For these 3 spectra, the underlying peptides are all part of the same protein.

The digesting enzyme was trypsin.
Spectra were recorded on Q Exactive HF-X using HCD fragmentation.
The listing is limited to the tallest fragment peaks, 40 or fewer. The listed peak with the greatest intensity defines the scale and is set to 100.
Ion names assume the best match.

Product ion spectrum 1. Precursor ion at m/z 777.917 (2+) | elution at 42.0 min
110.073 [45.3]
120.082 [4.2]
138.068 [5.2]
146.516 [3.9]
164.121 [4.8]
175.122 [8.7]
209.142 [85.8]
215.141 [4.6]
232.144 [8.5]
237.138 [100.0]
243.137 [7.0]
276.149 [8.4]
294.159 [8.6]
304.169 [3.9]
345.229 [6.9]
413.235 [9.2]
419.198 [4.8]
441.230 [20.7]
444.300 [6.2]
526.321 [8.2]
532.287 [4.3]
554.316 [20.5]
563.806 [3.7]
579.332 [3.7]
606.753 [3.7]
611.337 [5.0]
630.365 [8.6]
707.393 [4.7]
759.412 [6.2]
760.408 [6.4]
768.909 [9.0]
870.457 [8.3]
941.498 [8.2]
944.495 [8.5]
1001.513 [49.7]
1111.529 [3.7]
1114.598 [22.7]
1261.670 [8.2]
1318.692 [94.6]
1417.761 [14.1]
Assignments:
* 237.14 = b2+
* 1318.69 = y13+
* 209.14 = a2+
* 1001.51 = y10+
* 110.07 = imm(H)
* 1114.60 = y11+
* 441.23 = b4+
* 554.32 = b5+
* 1417.76 = y14+
* 413.24 = a4+
* 768.91 = prec-H2O++
* 175.12 = y1+
* 630.37 = y6+
* 294.16 = b3+
* 232.14 = y2+
* 944.50 = y9+
* 276.15 = b3-H2O+
* 526.32 = a5+
* 1261.67 = y12+
* 345.23 = y3+
* 444.30 = y4+
* 759.41 = y7+
* 611.34 = b6+
* 120.08 = imm(F)
* 304.17 = int VGF
* 1111.53 = b11+
Rank 1: HVGFIGGQEGEVIGR [high]

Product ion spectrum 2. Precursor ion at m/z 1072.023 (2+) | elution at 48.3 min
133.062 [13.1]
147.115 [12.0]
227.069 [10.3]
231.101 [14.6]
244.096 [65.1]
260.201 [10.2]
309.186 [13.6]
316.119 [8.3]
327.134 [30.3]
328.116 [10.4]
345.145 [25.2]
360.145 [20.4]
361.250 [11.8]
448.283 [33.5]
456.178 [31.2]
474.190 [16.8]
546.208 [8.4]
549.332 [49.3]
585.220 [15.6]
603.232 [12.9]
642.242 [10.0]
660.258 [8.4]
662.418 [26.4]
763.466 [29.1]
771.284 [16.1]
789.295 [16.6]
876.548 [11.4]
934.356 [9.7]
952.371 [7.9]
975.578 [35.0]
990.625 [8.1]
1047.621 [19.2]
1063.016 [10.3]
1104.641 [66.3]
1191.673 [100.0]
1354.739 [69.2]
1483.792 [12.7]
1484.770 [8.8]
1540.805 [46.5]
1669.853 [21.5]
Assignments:
* 1191.67 = y12+
* 1354.74 = y13+
* 1104.64 = y11+
* 244.10 = b2+
* 549.33 = y5+
* 1540.81 = y15+
* 448.28 = y4+
* 456.18 = b4-H2O+
* 327.13 = b3-H2O+
* 763.47 = y7+
* 662.42 = y6+
* 345.15 = b3+
* 1669.85 = y16+
* 360.15 = int TEE
* 1047.62 = y10+
* 474.19 = b4+
* 789.30 = b7+
* 771.28 = b7-H2O+
* 585.22 = b5-H2O+
* 231.10 = int TE
* 603.23 = b5+
* 1483.79 = y14+
* 147.12 = y1+
* 361.25 = y3+
* 876.55 = y8+
* 328.12 = b3-NH3+
* 1063.02 = prec-H2O++
* 227.07 = b2-NH3+
* 260.20 = y2+
* 642.24 = b6-H2O+
* 934.36 = b8-H2O+
* 660.26 = b6+
* 316.12 = int EEG
* 952.37 = b8+
Rank 1: DQTEEGEYSGGNLTLTSTLK [high]

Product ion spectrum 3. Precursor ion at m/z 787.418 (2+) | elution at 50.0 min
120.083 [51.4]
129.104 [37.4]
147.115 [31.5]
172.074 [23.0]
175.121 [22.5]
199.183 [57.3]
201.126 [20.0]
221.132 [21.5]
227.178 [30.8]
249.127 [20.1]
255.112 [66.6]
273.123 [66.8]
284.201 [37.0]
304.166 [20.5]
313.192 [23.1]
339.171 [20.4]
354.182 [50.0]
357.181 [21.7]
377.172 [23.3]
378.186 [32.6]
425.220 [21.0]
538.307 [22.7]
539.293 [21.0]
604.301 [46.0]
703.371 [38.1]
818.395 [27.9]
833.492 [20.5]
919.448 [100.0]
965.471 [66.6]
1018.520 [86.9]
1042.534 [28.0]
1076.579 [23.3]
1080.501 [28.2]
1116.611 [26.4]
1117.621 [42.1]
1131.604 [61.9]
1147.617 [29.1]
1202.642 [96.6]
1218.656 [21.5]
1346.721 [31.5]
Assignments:
* 919.45 = y9+
* 1202.64 = y12+
* 1018.52 = y10+
* 273.12 = b3+
* 255.11 = b3-H2O+
* 1131.60 = y11+
* 354.18 = b4-H2O+
* 604.30 = y6+
* 703.37 = y7+
* 129.10 = y1-H2O+
* 284.20 = int VAL
* 147.12 = y1+
* 818.40 = y8+
* 377.17 = y3+
* 172.07 = b2+
* 538.31 = b6-H2O+
* 425.22 = b5-H2O+
* 539.29 = b6-NH3+
* 201.13 = int TV
Rank 1: GNTVALVTDVGGIDDK [high]

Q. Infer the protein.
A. BMP family protein (RAK27_09345, A0AAW9JQV6, Carnobacterium maltaromaticum).

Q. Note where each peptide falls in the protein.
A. GNTVALVTDVGGIDDK (40-55), HVGFIGGQEGEVIGR (169-183), DQTEEGEYSGGNLTLTSTLK (265-284).

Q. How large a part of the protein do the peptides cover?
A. Coverage: 51 of 354 residues, 14%.